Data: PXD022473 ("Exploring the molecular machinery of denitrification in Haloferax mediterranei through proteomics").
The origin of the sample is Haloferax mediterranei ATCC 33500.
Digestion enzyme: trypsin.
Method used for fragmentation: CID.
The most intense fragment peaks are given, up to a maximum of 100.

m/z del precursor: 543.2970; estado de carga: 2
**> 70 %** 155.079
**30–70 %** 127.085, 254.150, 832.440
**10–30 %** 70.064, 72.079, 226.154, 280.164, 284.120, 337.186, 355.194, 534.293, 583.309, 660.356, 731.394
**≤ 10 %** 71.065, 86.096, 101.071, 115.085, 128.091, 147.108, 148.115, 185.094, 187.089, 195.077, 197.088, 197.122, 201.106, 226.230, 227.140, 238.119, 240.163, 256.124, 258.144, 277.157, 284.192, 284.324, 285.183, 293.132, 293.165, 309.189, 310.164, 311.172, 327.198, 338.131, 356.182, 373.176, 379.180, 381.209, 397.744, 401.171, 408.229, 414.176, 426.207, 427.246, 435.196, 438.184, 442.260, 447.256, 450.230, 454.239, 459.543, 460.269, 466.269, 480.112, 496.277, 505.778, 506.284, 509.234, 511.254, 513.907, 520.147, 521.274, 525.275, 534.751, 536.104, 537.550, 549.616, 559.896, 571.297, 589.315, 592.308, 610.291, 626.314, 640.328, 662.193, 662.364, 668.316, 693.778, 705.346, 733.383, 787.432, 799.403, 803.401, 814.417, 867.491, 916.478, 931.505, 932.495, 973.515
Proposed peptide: GPVTAAET(fo)AIK 85%
Molecular formula: C47H80N12O17
Calculated monoisotopic mass: 1084.5764 Da
Error: +2.8 ppm
Cleavages seen: 6 of 10
Fragment ions: y4 (460.269) | y5 (589.315) | y6 (660.356) | y7 (731.394) | y8 (832.440) | y9 (931.505) | b2 (155.079) | b3 (254.150) | b4 (355.194) | b7 (626.314) | y4-18 (442.260) | y8-18 (814.417) | y10-18(2+) (505.778) | b4-18 (337.186) | b5-18 (408.229) | a2 (127.085) | a3 (226.154) | precursor-18(2+) (534.293) | immonium P (70.064) | immonium V (72.079) | immonium L/I (86.096) | y10-18(2+) iso1 (506.284)